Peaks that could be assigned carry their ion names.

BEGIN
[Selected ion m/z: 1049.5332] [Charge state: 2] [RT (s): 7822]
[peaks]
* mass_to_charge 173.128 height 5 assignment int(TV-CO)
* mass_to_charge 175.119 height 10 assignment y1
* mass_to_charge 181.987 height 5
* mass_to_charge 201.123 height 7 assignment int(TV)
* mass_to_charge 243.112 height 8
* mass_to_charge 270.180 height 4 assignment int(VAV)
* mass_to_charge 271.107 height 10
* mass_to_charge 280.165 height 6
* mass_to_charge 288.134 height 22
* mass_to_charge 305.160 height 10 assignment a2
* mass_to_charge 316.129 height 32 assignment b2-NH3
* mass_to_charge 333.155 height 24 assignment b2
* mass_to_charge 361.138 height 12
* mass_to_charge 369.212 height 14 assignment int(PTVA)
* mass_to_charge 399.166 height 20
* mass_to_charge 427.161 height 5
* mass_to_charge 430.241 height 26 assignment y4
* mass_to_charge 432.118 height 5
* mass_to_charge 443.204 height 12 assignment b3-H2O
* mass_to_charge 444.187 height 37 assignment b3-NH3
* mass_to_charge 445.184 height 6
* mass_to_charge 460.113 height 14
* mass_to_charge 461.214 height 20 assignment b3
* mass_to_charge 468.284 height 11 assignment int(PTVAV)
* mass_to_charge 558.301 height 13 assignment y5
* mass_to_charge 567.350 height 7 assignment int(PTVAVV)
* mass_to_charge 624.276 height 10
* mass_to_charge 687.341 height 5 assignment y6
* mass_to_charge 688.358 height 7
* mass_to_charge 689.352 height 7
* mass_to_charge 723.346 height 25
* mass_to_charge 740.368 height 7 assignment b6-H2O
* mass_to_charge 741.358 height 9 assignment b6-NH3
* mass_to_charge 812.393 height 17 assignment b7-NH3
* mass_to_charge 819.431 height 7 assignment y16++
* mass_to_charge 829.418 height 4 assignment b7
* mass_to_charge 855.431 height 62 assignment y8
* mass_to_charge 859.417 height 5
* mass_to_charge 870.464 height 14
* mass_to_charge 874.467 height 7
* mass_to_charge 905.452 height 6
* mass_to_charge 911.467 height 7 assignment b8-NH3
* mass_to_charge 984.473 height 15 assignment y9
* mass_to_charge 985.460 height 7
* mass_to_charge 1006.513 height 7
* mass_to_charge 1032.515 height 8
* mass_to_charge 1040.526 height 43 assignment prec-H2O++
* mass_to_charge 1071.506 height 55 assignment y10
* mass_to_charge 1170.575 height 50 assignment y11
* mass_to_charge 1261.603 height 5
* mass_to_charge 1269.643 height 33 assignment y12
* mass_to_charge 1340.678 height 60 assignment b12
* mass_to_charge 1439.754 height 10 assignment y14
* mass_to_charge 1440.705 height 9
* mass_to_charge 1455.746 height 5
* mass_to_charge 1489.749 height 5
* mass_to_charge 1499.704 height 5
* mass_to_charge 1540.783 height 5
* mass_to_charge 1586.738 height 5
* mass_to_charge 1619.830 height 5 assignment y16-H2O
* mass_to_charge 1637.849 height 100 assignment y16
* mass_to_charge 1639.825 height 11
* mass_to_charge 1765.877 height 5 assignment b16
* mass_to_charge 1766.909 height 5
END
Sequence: [+57.0215]-QFQPTVAVVSEPAEQPASR, toss-up, 40%
Measured neutral mass: 2097.052 Da

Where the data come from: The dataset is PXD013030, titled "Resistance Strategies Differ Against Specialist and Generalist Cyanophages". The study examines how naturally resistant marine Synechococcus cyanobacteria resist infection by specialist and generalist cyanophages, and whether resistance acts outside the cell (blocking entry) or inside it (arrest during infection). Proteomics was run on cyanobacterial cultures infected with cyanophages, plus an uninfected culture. Recorded for this sample: organism: Synechococcus; treatment: cyanophage infection. Protein cleavage by trypsin. Spectra from Q Exactive, fragmentation method HCD.